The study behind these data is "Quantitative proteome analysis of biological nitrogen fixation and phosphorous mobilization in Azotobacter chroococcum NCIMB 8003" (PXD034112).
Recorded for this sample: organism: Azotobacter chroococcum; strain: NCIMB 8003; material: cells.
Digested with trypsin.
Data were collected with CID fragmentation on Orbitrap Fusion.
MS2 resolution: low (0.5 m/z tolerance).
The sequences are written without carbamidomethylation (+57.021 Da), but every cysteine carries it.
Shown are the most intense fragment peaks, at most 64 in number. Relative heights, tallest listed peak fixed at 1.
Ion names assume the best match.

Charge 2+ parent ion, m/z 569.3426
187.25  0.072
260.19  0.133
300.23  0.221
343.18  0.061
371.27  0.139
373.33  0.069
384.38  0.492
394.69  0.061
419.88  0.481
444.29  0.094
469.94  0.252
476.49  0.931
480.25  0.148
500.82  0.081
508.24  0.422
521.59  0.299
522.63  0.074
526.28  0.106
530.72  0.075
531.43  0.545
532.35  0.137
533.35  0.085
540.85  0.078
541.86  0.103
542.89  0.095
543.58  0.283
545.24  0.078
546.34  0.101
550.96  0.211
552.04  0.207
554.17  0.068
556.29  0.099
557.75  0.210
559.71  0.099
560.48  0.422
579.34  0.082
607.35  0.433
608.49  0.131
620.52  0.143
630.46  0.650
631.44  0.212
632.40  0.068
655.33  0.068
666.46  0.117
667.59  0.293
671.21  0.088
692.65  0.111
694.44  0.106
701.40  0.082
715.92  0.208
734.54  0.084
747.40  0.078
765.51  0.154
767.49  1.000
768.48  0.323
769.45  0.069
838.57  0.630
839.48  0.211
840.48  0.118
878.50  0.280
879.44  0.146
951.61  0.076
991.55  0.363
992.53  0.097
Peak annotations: y7 = 767.49; y9^2 = 476.49; y6 = 630.46; y8 = 838.57; y5 = 531.43; y7^2 = 384.38; y8^2 = 419.88; b6 = 607.35; precursor-18^2 = 560.48; b5 = 508.24; b10 = 991.55; y7+i = 768.48; b9 = 878.50; b3 = 300.23; y6+i = 631.44; y8+i = 839.48; b8 = 765.51; a5 = 480.25; b9+i = 879.44; b4 = 371.27; y5+i = 532.35; y2 = 260.19; b6+i = 608.49; b7 = 694.44; b10+i = 992.53; y4 = 444.29; a6 = 579.34; y10^2 = 540.85; b8-18 = 747.40; y9 = 951.61; b2 = 187.25; y3 = 373.33; a4 = 343.18
Peptide call: GEIAHVSALLK
Conf.: high
Not ruled out: none
Chemical formula: C51H88N14O15
Theoretical neutral mass: 1136.6554 Da
Error: +13.4 ppm
Explained intensity: 70%
Bonds covered: 10 of 10
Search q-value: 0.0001
Observed mass: 1136.671 Da